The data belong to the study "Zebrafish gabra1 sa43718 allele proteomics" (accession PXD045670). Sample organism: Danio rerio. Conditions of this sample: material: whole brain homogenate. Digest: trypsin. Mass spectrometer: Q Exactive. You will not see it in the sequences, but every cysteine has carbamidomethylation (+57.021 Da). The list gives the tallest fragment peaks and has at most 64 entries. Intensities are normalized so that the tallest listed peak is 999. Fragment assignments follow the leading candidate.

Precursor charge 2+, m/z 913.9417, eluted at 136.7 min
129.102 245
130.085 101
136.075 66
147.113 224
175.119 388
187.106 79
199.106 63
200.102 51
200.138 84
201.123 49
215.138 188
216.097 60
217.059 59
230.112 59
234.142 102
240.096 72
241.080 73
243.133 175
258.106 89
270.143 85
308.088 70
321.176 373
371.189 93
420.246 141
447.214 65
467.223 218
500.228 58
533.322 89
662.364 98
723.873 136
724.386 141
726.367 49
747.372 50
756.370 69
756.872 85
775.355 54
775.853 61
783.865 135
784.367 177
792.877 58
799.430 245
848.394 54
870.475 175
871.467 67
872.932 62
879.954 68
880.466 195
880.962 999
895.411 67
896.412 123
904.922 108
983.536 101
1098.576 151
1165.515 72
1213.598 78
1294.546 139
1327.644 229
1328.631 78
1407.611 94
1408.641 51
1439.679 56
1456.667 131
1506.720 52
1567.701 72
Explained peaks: y(1) 147.113 | y(2) 234.142 | y(3) 321.176 | y(4) 420.246 | y(5) 533.322 | y(6) 662.364 | y(7) 799.430 | y(8) 870.475 | y(9) 983.536 | y(10) 1098.576 | y(11) 1213.598 | y(12) 1327.644 | y(13) 1456.667 | y(14)++ 792.877 | b(2) 243.133 | b(3) 371.189 | b(4) 500.228 | b(10) 1165.515 | b(11) 1294.546 | b(12) 1407.611 | b(13) 1506.720 | y(1)-H2O 129.102 | y(1)-NH3 130.085 | y(13)-NH3 1439.679 | y(14)-NH3 1567.701 | y(14)-H2O++ 783.865 | y(14)-NH3++ 784.367 | y(15)-H2O++ 848.394 | a(2) 215.138 | precursor-H2O++ 904.922 | int(VS) 187.106 | int(EQ-CO) 230.112 | int(EQ-H2O) 240.096 | int(EQ) 258.106
Rank 1: LEQENDDLAHELVSSK
Est. probability: 99%
PTMs: none
Calculated monoisotopic mass: 1825.8694 Da
Mass error: -0.3 ppm
Share of listed intensity explained: 54%
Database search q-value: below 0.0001
Protein: Rab GTPase-activating protein 1 isoform X1 (rabgap1, A0AC58GLE1)
Organism: Danio rerio
Precursor neutral mass: 1825.869 Da
Stretches of unproven order: L1-E2